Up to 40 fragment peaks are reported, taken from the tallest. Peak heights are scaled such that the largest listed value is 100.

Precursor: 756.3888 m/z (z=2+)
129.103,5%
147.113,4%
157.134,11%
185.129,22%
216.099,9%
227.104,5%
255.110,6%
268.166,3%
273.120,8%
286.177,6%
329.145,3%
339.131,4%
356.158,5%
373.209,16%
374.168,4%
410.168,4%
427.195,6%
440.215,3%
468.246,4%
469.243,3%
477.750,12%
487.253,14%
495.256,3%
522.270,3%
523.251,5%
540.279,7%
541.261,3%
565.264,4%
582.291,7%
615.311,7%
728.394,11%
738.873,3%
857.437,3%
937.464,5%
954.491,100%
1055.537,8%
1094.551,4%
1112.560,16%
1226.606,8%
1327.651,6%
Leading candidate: IATNGTPELQNPEK (prob. 0.99)
PTMs: none; Theoretical neutral mass: 1510.7627 Da; Explained intensity: 89%; Bonds covered: 11 of 13; Precursor neutral mass: 1510.763 Da; Order not fixed by the main ion series: I1-A2, P12-E13
Fragment annotation:
147.113  y1
373.209  y3
487.253  y4
615.311  y5
728.394  y6
857.437  y7
954.491  y8
477.750  y8++
1055.537  y9
1112.560  y10
1226.606  y11
1327.651  y12
185.129  b2
286.177  b3
129.103  y1-H2O
469.243  y4-H2O
937.464  y8-NH3
1094.551  y10-H2O
268.166  b3-H2O
440.215  b5-NH3
540.279  b6-H2O
541.261  b6-NH3
157.134  a2
216.099  int(TN)
227.104  int(PE)
255.110  int(TNG-H2O)
273.120  int(TNG)
374.168  int(TNGT)
468.246  int(PELQ)
582.291  int(PELQN)

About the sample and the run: The sample was sourced from Homo sapiens. Fragmentation by HCD.